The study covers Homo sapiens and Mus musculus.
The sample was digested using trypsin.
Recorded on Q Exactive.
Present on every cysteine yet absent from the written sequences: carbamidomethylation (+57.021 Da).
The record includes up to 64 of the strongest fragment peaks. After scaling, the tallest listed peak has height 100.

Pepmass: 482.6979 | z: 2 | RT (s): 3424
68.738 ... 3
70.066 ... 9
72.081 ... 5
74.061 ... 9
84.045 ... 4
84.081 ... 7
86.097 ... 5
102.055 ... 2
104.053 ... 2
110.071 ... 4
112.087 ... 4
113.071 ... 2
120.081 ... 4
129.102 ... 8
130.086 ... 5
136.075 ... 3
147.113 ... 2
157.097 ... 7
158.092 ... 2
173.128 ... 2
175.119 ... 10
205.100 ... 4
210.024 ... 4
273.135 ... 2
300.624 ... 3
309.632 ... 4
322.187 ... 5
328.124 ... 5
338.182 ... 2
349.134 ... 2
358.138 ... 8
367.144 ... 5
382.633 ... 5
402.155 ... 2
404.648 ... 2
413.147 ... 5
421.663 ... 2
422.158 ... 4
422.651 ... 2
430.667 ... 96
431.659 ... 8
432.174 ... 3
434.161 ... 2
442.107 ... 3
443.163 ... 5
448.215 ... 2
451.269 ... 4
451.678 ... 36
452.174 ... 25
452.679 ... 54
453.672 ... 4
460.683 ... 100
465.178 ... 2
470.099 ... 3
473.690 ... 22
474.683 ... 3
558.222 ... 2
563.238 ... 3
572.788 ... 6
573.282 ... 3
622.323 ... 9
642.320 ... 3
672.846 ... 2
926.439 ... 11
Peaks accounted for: 175.119: y1 | 338.182: y2 | 451.269: y3 | 309.632: y4^2 | 432.174: y6^2 | 158.092: y1-17 | 300.624: y4-18^2 | 358.138: y5-17^2 | 74.061: a1 | 205.100: a2 | 473.690: parent-18^2 | 86.097: imm L/I | 104.053: imm M | 112.087: imm R-17 | 136.075: imm Y
Assignment: TMNEIYR with a calcium ion in place of two protons (+37.947 Da) (unlocalised) - weak, 40%
Neutral mass: 963.381 Da